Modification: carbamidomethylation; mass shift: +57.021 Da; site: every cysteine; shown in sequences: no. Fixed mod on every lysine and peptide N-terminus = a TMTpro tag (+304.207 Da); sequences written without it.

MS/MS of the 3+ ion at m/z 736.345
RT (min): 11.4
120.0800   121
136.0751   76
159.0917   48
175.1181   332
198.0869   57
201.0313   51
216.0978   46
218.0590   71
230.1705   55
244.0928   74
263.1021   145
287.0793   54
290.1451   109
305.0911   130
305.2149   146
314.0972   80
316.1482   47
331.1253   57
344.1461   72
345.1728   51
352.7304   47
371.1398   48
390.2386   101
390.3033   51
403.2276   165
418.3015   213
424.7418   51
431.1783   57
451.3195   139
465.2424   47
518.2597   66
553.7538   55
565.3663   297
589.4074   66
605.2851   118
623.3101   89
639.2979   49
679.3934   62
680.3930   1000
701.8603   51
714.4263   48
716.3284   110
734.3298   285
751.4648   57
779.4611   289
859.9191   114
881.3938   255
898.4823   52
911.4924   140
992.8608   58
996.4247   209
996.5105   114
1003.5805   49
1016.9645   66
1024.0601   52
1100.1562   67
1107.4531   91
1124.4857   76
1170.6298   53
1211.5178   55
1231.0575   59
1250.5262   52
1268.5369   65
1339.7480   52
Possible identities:
* LFDVCGSQDFESDLDR (confident)
Mods: only the fixed ones | Formula: C88[13C]7H144N22[15N]2O34S | Matched intensity: 72% | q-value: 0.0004 | Protein: DNA repair protein RAD50 (RAD50, Q92878) | Protein positions: 629-644 | Species: Homo sapiens | Order not fixed by the main ion series: none
Marked peaks: {"imm F": 120.0800, "y1+": 175.1181, "internal SQ-H2O": 198.0869, "internal SQ": 216.0978, "internal CG": 218.0590, "internal QD": 244.0928, "internal FD": 263.1021, "internal CGS-H2O": 287.0793, "y2+": 290.1451, "internal CGS": 305.0911, "cleaved tag": 305.2149, "internal SDL": 316.1482, "internal SQD": 331.1253, "internal DLD": 344.1461, "a1+": 390.3033, "y3+": 403.2276, "b1+": 418.3015, "internal SDLD": 431.1783, "y4+": 518.2597, "b2+": 565.3663, "y5+": 605.2851, "b3+": 680.3930, "y6-H2O+": 716.3284, "y6+": 734.3298, "a4+": 751.4648, "b4+": 779.4611, "y7+": 881.3938, "y8+": 996.4247, "b6+": 996.5105, "y9-NH3+": 1107.4531, "y9+": 1124.4857, "y10+": 1211.5178, "y11-H2O+": 1250.5262, "y11+": 1268.5369}

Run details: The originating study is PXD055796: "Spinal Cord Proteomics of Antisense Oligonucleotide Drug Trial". This sample is of Homo sapiens origin. The peptides come from proteins digested with trypsin. Fragmentation by HCD; spectra measured on Orbitrap Astral.